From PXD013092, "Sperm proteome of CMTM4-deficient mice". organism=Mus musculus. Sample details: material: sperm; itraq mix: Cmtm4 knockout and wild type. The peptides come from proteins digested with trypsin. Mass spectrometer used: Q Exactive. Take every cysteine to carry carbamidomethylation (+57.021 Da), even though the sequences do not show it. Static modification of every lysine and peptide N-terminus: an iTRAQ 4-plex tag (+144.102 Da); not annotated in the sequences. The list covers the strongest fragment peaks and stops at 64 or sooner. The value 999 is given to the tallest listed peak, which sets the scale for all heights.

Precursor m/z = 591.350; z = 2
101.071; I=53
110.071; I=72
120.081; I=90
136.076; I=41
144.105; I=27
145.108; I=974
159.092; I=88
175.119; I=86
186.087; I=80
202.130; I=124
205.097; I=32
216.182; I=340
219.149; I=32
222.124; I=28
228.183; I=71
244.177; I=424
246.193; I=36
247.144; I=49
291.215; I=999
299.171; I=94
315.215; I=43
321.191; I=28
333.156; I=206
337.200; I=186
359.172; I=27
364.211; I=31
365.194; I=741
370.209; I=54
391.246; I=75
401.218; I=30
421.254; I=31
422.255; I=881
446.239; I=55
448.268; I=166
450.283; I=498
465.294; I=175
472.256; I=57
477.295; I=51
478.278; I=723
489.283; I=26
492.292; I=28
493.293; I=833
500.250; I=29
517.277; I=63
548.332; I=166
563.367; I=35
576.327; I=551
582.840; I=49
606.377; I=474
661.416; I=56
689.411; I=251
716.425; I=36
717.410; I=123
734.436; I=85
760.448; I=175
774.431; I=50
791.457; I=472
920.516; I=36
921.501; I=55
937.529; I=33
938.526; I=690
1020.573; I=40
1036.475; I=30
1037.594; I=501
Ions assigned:
291.215  y_1 +K
422.255  y_2 +M
493.293  y_3 +A
606.377  y_4 +L
734.436  y_5 +Q
791.457  y_6 +G
938.526  y_7 +F
244.177  b_1 +V
391.246  b_2 +F
448.268  b_3 +G
576.327  b_4 +Q
689.411  b_5 +L
760.448  b_6 +A
717.410  y_5-NH3
774.431  y_6-NH3
921.501  y_7-NH3
216.182  a_1
548.332  a_4
661.416  a_5
582.840  precursor-NH3²⁺
186.087  internal-GQ
205.097  internal-FG
299.171  internal-GQL
333.156  internal-FGQ
370.209  internal-GQLA
446.239  internal-FGQL
101.071  Q immonium
120.081  F immonium
145.108  cleaved tag
Call: VFGQLAMK
Assignment confidence: near certain, 99%
Molecular formula: C49[13C]6H92N12[15N]2O12S
Share of listed intensity explained: 67%
Bonds covered: 7 of 7
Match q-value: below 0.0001
Source protein: Disintegrin and metalloproteinase domain-containing protein 24 (Adam24, Q9R160)
Protein positions: 518-525
Species: Mus musculus
Neutral mass: 1180.685 Da